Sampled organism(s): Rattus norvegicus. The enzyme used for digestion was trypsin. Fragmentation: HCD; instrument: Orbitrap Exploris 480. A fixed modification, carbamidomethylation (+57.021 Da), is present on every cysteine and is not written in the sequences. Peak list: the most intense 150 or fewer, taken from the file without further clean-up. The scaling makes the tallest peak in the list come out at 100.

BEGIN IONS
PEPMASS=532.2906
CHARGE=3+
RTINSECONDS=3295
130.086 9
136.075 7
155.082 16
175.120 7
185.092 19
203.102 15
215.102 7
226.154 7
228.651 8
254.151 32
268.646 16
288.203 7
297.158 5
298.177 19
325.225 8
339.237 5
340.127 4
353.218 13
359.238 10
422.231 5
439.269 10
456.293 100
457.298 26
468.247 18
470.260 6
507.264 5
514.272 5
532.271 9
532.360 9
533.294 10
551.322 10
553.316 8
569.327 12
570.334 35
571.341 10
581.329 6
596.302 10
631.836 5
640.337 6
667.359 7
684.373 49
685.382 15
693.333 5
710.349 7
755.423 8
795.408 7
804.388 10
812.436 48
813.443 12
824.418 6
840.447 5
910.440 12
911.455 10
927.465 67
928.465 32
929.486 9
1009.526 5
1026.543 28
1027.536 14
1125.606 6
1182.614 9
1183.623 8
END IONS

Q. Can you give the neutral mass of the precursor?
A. The expression (m/z − 1.00728) × 3 evaluates to 1593.850 Da.

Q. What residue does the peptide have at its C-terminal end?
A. Arginine [R].

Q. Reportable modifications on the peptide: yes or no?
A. No modifications to list.

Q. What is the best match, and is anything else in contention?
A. TTLPGVVDGANNPAIR [firm, 99%]

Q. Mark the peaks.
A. internal-PG 155.08, y1 175.12, b2-H2O 185.09, b2 203.10, internal-VD 215.10, y4^2 228.65, internal-PGV 254.15, y2 288.20, b3-H2O 298.18, internal-PGVV 353.22, y3 359.24, y4-NH3 439.27, y4 456.29, y4 13C 457.30, internal-PGVVD 468.25, b5 470.26, b6-H2O 551.32, y5-NH3 553.32, b6 569.33, y5 570.33, y5 13C 571.34, y13-NH3^2 631.84, y13^2 640.34, y6-NH3 667.36, y6 684.37, y6 13C 685.38, y7 755.42, y8-NH3 795.41, y8 812.44, y8 13C 813.44, b9 840.45, y9-NH3 910.44, y9 927.47, y9 13C 928.47, y10-NH3 1009.53, y10 1026.54, y11 1125.61, y12 1182.61, y12 13C 1183.62

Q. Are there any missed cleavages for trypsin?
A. None were missed.

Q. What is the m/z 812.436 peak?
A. At m/z 812.436 the ion is y8, which denotes the last 8 residues (GANNPAIR), charge 1+.

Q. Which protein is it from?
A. Acid sphingomyelinase-like phosphodiesterase (Smpdl3b, Q4V7D9), residues 308 to 323; the same sequence is also encoded elsewhere (other genes: 1).